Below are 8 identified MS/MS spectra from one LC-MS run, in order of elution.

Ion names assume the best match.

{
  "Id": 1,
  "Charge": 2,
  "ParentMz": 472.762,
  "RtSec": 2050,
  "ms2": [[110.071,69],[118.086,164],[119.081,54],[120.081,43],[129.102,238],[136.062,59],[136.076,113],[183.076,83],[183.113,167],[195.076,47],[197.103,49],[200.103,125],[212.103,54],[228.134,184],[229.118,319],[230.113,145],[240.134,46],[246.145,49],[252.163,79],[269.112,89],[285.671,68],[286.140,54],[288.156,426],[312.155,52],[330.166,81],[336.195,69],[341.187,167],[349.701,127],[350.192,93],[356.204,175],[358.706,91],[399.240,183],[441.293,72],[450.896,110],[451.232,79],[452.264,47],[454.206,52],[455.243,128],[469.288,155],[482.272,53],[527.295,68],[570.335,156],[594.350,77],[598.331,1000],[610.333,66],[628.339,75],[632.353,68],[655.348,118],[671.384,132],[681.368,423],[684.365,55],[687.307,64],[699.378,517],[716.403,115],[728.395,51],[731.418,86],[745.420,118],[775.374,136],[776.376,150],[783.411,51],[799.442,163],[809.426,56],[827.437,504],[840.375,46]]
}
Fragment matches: y1 at 118.086 | y2 at 246.145 | y6 at 745.420 | b2 at 200.103 | b3 at 356.204 | b4 at 469.288 | b5 at 598.331 | b6 at 699.378 | b6++ at 350.192 | b7 at 827.437 | y2-H2O at 228.134 | y2-NH3 at 229.118 | y3-NH3 at 330.166 | y6-NH3 at 728.395 | b2-NH3 at 183.076 | b4-NH3 at 452.264 | b6-H2O at 681.368 | b6-H2O++ at 341.187 | b7-H2O at 809.426 | a4 at 441.293 | a5 at 570.335 | a6 at 671.384 | a7 at 799.442 | internal TQ-H2O at 212.103 | internal TQ at 230.113 | internal QRLE at 527.295
Top hit: AQRLETQV, probability 0.99

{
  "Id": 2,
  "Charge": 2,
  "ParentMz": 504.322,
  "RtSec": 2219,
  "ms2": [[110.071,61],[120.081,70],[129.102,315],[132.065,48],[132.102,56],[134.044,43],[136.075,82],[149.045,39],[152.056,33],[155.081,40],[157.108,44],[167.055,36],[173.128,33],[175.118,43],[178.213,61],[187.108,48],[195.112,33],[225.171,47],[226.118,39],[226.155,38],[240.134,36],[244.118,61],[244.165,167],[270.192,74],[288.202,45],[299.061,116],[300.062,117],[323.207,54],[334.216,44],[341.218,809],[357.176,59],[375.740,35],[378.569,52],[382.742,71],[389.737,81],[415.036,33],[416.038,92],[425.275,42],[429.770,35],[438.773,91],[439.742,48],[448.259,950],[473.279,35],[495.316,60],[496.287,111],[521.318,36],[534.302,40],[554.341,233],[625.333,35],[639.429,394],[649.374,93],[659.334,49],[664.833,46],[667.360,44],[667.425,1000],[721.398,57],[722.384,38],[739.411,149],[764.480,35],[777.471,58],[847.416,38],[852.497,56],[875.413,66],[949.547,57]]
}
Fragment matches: y2 at 244.165 | y3 at 341.218 | b5 at 554.341 | b6 at 667.425 | b6++ at 334.216 | b7 at 764.480 | b7++ at 382.742 | y1-H2O at 129.102 | y2-H2O at 226.155 | y3-H2O at 323.207 | a6 at 639.429 | precursor-H2O++ at 495.316
Top hit: QRVGIIPPK, probability 0.90

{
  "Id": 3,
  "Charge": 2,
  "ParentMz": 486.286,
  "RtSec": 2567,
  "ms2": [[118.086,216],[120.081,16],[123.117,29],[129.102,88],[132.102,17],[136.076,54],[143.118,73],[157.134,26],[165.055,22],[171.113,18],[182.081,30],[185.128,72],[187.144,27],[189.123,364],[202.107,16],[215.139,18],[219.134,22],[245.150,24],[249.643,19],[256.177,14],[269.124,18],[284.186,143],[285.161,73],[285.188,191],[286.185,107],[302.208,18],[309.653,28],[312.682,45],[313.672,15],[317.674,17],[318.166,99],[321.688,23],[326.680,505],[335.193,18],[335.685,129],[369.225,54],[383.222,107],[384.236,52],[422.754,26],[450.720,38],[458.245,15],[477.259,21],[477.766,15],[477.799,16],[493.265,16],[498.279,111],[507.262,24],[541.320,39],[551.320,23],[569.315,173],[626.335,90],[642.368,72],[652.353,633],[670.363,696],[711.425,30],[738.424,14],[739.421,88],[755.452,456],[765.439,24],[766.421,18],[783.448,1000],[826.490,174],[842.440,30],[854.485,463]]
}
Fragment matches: y1 at 118.086 | y2 at 189.123 | y3 at 302.208 | b2 at 256.177 | b3 at 384.236 | b4 at 498.279 | b4++ at 249.643 | b5 at 569.315 | b5++ at 285.161 | b6 at 670.363 | b6++ at 335.685 | b7 at 783.448 | b8 at 854.485 | y2-H2O at 171.113 | b6-H2O at 652.353 | b6-H2O++ at 326.680 | b7-H2O at 765.439 | b7-NH3 at 766.421 | b7-H2O++ at 383.222 | a5 at 541.320 | a6 at 642.368 | a7 at 755.452 | a8 at 826.490 | internal LA-CO at 157.134 | internal LA at 185.128 | internal TL-CO at 187.144 | internal TL at 215.139
Top hit: RVQNATLAV, probability 0.99

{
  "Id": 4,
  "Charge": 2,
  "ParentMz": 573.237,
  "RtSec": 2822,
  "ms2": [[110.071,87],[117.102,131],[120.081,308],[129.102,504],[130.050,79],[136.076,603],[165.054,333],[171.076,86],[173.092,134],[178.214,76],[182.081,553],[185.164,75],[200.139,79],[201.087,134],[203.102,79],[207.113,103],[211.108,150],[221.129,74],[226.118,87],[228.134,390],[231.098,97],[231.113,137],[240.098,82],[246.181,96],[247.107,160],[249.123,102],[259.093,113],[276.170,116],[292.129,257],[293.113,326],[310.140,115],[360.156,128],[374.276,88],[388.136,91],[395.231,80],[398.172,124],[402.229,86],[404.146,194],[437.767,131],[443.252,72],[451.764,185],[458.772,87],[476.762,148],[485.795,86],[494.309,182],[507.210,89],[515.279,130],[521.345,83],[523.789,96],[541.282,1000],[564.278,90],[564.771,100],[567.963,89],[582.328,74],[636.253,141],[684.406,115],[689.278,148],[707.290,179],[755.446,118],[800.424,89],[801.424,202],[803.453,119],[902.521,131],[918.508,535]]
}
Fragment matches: y1 at 182.081 | y2 at 310.140 | b2 at 249.123 | b4 at 507.210 | b5 at 636.253 | b6 at 707.290 | y2-H2O at 292.129 | y2-NH3 at 293.113 | b2-H2O at 231.113 | b3-H2O at 360.156 | b6-H2O at 689.278 | a2 at 221.129 | internal EEE at 388.136 | immonium F at 120.081 | immonium Y at 136.076
Top hit: FTEEEAEQY, probability 0.99

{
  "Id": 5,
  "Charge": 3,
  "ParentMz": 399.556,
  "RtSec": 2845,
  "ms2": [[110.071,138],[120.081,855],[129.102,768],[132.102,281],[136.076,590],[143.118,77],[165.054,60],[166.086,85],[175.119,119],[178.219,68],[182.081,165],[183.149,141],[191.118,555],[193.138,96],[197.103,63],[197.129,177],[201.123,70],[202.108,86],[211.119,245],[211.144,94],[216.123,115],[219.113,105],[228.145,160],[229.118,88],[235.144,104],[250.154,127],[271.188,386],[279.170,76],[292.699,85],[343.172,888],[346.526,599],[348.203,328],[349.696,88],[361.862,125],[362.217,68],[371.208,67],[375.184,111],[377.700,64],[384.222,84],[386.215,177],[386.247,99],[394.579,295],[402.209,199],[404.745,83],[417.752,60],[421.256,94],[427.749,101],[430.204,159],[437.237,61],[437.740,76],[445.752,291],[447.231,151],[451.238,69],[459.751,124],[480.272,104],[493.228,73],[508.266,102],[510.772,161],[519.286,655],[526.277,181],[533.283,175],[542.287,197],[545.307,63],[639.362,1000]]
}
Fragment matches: y1 at 132.102 | y2 at 279.170 | y5 at 639.362 | y7++ at 427.749 | b2 at 228.145 | b3 at 343.172 | b4 at 430.204 | b7++ at 386.215 | b8++ at 459.751 | b9++ at 533.283 | b2-NH3 at 211.119 | b7-NH3++ at 377.700 | b8-NH3++ at 451.238 | a4 at 402.209 | internal GRFF at 508.266 | immonium F at 120.081
Top hit: ARDSKGRFFL, probability 0.99

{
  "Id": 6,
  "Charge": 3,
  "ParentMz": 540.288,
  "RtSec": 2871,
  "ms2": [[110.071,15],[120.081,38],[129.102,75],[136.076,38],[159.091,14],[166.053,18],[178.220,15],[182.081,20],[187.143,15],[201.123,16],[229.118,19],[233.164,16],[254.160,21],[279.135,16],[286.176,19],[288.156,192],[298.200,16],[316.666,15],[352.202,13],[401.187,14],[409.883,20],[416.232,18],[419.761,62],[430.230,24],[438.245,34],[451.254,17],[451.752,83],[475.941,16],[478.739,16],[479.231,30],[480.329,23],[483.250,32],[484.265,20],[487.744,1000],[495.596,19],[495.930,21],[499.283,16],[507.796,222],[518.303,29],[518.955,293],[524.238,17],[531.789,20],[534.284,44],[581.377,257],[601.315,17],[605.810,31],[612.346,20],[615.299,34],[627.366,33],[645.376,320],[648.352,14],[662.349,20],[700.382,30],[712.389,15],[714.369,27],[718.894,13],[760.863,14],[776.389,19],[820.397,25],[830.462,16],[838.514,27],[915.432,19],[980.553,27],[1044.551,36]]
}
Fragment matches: y1 at 166.053 | y2 at 279.135 | y5 at 645.376 | y9 at 1044.551 | b4++ at 288.156 | b5++ at 316.666 | b7++ at 430.230 | b8++ at 487.744 | y5-CH4SO at 581.377 | y9-CH4SO at 980.553 | b5-NH3 at 615.299 | b6-NH3 at 714.369 | b8-H2O++ at 478.739 | b8-NH3++ at 479.231 | b10-NH3++ at 605.810 | b11-NH3++ at 662.349 | b12-NH3++ at 718.894 | precursor-CH4SO+++ at 518.955 | precursor-H2O+++ at 534.284 | internal PR at 254.160 | internal PRIL at 480.329 | immonium F at 120.081
Top hit: RRFDGVQDPRILM(ox), probability 0.99

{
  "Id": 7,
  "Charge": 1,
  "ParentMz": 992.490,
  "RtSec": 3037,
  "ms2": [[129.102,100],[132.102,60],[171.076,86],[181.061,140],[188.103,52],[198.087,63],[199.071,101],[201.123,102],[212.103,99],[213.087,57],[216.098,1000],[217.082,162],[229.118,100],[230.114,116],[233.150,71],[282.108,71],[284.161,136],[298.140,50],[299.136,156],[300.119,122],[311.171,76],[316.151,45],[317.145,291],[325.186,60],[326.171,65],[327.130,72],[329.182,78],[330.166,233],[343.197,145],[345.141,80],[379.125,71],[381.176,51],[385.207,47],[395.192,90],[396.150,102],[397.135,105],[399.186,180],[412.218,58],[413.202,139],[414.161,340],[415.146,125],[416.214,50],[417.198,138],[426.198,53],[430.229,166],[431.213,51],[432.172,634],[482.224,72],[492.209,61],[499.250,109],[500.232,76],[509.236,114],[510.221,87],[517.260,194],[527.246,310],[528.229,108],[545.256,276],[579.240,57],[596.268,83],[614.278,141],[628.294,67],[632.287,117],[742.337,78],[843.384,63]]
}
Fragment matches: y1 at 132.102 | y2 at 233.150 | b2 at 216.098 | b3 at 317.145 | b4 at 432.172 | b5 at 545.256 | b6 at 632.287 | y3-H2O at 343.197 | y4-H2O at 430.229 | y4-NH3 at 431.213 | b4-H2O at 414.161 | b4-NH3 at 415.146 | b5-H2O at 527.246 | b5-NH3 at 528.229 | b6-H2O at 614.278 | b7-H2O at 742.337 | b8-H2O at 843.384 | a2 at 188.103 | a5 at 517.260 | internal TD-H2O at 199.071 | internal LS at 201.123 | internal QT-H2O at 212.103 | internal TD at 217.082 | internal DL at 229.118 | internal QT at 230.114 | internal DLS-H2O at 298.140 | internal LSQ-H2O at 311.171 | internal DLS at 316.151 | internal QTD-H2O at 327.130 | internal LSQ at 329.182 | internal TDL at 330.166 | internal QTD at 345.141 | internal TDLS at 417.198
Top hit: SQTDLSQTI, probability 0.98

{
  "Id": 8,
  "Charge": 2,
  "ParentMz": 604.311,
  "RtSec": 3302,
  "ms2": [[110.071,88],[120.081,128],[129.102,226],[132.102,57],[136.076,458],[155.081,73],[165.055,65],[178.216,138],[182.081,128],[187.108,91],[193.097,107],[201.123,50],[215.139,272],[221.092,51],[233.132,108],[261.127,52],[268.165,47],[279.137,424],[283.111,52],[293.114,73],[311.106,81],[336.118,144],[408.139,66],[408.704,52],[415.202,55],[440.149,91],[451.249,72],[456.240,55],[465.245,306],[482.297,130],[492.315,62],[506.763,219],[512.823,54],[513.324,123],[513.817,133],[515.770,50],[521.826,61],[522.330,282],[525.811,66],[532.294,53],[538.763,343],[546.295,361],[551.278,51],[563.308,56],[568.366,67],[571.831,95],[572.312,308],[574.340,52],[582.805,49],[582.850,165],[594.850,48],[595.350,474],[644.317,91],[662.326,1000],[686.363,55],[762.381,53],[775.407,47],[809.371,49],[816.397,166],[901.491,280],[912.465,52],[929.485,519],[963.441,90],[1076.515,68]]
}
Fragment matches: y1 at 132.102 | y2 at 279.137 | y5 at 546.295 | b5 at 662.326 | b7 at 816.397 | b7++ at 408.704 | b8 at 929.485 | b8++ at 465.245 | b9 at 1076.515 | b9++ at 538.763 | y2-CH4SO at 215.139 | y2-H2O at 261.127 | y5-CH4SO at 482.297 | b5-H2O at 644.317 | b8-NH3 at 912.465 | b8-H2O++ at 456.240 | a8 at 901.491 | precursor-CH4SO++ at 572.312 | internal PGL at 268.165 | internal PGLM(ox) at 415.202 | immonium F at 120.081
Top hit: KRFDDPGLM(ox)L, probability 0.90

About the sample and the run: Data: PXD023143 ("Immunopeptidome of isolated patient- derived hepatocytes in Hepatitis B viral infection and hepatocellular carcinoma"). This one is from Homo sapiens. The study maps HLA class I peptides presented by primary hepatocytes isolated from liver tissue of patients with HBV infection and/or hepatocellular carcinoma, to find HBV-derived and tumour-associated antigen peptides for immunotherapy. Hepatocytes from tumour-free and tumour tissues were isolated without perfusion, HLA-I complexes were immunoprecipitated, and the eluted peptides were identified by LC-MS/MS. Conditions of this sample: extract: HLA-I bound peptides (immunoprecipitation). Protease treatment was omitted before the peptides were measured. Fragmentation: HCD; instrument: Orbitrap Fusion Lumos.